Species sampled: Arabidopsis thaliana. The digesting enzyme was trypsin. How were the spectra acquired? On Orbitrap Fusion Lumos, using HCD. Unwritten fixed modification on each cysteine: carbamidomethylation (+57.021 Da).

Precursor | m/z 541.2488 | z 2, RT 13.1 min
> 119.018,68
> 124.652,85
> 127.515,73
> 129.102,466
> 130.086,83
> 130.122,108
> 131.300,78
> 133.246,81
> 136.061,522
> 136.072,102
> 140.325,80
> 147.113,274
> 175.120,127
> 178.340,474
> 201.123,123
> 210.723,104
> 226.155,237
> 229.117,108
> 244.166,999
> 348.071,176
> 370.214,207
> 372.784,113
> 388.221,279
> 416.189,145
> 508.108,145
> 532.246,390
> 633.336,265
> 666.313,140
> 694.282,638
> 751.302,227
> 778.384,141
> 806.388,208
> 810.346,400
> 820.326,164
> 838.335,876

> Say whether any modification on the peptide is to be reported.
None to report.

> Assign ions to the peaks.
y1-H2O+ (129.102), y1-NH3+ (130.086), y1+ (147.113), y2-H2O+ (226.155), y2+ (244.166), y4-H2O+ (370.214), y4+ (388.221), b4+ (416.189), precursor-H2O++ (532.246), y6+ (666.313), b6+ (694.282), b7+ (751.302), b8-H2O+ (820.326), b8+ (838.335)

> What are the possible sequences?
RGSDYDGSPK
Certainty: very strong